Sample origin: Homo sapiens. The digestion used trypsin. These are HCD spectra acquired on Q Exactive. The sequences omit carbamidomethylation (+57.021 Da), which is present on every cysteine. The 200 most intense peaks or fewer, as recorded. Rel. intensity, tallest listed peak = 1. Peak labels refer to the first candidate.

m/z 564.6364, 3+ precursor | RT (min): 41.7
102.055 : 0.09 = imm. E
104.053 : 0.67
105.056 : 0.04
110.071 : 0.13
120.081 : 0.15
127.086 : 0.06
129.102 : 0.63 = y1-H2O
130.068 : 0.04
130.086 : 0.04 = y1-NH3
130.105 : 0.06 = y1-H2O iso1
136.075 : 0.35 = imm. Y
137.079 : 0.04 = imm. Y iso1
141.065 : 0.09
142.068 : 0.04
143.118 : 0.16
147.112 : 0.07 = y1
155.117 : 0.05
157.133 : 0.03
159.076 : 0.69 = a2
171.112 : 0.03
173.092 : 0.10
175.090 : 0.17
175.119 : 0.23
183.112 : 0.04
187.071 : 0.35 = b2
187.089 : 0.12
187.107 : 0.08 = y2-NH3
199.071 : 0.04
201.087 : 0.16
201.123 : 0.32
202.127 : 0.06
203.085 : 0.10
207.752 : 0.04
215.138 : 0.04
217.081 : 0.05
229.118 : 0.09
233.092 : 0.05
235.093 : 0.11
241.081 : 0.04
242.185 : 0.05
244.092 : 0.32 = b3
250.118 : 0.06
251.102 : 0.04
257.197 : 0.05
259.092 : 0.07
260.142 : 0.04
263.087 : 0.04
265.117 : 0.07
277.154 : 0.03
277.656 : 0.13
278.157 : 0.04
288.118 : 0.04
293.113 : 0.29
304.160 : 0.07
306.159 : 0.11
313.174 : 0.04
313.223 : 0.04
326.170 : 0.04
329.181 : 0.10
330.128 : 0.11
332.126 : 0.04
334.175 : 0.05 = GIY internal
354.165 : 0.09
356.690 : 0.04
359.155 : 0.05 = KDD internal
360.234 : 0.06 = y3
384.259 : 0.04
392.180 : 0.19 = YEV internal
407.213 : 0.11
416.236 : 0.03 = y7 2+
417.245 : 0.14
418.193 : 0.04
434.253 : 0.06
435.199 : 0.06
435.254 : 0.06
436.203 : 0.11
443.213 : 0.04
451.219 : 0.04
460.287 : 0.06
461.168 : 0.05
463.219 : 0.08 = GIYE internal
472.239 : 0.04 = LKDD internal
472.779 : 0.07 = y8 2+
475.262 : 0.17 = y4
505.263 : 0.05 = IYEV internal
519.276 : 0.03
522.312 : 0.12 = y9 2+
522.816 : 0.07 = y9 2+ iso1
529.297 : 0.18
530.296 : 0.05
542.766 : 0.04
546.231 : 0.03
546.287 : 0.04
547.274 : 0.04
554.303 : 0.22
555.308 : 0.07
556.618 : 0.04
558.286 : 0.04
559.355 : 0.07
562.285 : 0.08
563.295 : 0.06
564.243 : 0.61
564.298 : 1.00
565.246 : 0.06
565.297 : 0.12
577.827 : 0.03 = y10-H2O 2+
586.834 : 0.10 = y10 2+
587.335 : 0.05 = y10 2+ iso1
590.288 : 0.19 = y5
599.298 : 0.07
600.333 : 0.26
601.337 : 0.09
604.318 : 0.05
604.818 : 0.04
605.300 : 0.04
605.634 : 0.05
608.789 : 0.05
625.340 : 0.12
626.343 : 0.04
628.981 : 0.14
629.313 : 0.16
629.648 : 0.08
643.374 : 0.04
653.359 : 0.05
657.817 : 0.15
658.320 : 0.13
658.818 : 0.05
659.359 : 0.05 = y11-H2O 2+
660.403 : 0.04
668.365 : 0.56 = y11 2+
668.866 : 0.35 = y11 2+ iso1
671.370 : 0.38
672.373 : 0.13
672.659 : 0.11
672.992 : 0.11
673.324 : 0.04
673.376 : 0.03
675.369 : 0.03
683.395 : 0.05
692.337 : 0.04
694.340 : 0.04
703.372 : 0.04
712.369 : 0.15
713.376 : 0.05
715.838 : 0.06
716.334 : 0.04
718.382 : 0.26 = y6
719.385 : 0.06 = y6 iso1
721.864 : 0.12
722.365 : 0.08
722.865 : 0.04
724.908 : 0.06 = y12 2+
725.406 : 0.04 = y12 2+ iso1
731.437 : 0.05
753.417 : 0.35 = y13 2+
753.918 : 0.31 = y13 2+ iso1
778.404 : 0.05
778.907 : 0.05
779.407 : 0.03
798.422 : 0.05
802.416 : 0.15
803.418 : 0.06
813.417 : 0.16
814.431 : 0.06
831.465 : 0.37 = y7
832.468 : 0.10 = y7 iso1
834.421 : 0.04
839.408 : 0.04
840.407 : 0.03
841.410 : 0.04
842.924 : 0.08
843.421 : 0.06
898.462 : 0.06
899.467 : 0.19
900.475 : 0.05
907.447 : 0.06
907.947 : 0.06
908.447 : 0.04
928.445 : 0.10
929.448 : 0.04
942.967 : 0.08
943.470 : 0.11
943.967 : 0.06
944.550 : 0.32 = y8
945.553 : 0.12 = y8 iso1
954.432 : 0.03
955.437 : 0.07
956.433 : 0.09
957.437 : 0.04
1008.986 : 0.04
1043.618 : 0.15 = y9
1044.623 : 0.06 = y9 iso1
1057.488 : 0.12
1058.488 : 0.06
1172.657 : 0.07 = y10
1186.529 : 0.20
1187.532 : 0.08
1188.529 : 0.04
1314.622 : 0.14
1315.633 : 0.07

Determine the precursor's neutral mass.
The expression (m/z − 1.00728) × 3 evaluates to 1690.887 Da.

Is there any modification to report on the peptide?
No, nothing to report.

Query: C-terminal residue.
Lysine [K].

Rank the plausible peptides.
DAGIYEVILKDDRGK [very strong]